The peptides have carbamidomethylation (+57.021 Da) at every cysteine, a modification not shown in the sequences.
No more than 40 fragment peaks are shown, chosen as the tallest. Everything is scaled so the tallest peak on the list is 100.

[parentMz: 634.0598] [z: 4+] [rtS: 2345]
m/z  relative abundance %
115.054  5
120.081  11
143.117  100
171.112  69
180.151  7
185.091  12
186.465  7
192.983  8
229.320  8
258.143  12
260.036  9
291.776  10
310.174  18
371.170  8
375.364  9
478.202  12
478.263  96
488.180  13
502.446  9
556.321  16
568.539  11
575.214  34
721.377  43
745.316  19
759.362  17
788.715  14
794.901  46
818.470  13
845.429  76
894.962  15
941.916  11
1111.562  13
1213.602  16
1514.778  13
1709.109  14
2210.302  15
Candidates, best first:
1) AVSPENM(ox)VTFSENHGVVIQPAYK (confidence 90%)
Share of listed intensity explained: 71% | Taxon: Homo sapiens
Peak assignments:
120.081 immonium F
143.117 a2
171.112 b2
185.091 int(SP)
258.143 b3
310.174 y2
478.263 y4
488.180 int(PENM(ox))
556.321 y10(2+)
721.377 y13(2+)
745.316 b7
759.362 y20(3+)
794.901 y14(2+)
818.470 y7
845.429 y15(2+)
894.962 y16(2+)

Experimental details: The sample was obtained from Homo sapiens. Proteins were digested with trypsin. The fragmentation method was HCD.